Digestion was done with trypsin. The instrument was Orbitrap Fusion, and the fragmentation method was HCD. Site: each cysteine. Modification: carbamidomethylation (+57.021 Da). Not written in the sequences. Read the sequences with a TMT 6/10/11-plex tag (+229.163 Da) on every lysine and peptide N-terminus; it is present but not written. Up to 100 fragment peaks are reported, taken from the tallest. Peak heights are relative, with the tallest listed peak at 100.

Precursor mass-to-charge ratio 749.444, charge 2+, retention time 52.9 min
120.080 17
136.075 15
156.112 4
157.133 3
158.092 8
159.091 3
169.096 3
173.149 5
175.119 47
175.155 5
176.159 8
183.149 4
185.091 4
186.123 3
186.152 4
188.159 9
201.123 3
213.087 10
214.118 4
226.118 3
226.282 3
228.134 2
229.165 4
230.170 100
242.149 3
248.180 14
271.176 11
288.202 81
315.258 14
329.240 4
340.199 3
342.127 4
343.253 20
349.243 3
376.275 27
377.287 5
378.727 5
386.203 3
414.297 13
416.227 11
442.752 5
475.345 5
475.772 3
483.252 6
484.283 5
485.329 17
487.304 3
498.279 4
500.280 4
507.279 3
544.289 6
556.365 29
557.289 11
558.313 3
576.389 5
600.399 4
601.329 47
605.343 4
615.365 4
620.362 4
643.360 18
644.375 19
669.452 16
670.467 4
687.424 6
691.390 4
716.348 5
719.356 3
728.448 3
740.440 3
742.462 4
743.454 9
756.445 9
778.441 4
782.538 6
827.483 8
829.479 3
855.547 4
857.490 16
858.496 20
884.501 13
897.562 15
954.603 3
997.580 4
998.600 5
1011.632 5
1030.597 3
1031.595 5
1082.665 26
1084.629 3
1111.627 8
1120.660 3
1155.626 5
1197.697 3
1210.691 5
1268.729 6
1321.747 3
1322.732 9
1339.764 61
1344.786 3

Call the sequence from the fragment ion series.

Precursor (2+) at m/z 749.444: neutral mass 1496.873 Da.

Starting from water plus a proton (19.018), the y series reads from the C-terminus:
y1 175.119: +156.101 = R
y2 288.202: +113.083 = L/I
y4 500.280: +212.078 = possibly D + P (order not shown)
y5 601.329: +101.049 = T
y6 716.348: +115.019 = a gap consistent with D
y? 1155.626: +439.278 = a stretch of undetermined residues
Remainder from the last y ion to MH+: 342.25 = L/I with the terminal +229.16

b ions in order from the N-terminus, measured from a proton (1.007):
b1 343.253: +342.246 = L/I with the terminal +229.16
b2 414.297: +71.044 = A
b3 485.329: +71.032 = A
b4 556.365: +71.036 = A
b5 669.452: +113.087 = L/I
b6 782.538: +113.086 = L/I
b7 897.562: +115.024 = a gap consistent with D
b8 998.600: +101.038 = T
b10 1210.691: +212.091 = possibly D + P (order not shown)
Difference between MH+ less water and the last b ion: 269.18 = possibly L/I + R (order not shown)

The steps fix LAAALL<gap 115.024>T<gap 212.091>LR, where a mass stands for residues that they leave open. Any L could be I.

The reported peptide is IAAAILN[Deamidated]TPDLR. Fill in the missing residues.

The gap of 115.024 is N[Deamidated], calculated 115.027.
The gap of 212.091 is PD, calculated 212.080.
Calculated mass 1496.877 Da; observed 1496.873 Da.

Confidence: very strong
Matched peaks: y1-NH3 = 158.092; y1 = 175.119; int AAA = 214.118; cleaved tag = 230.170; y2-NH3 = 271.176; y2 = 288.202; a1 = 315.258; b1 = 343.253; y3-NH3 = 386.203; b2 = 414.297; y4-NH3 = 483.252; b3 = 485.329; y9-H2O²⁺ = 498.279; y4 = 500.280; y9²⁺ = 507.279; b4 = 556.365; y5 = 601.329; b5 = 669.452; y6 = 716.348; p-H2O²⁺ = 740.440; b6 = 782.538; b7 = 897.562; b8 = 998.600; y11 = 1155.626; b10 = 1210.691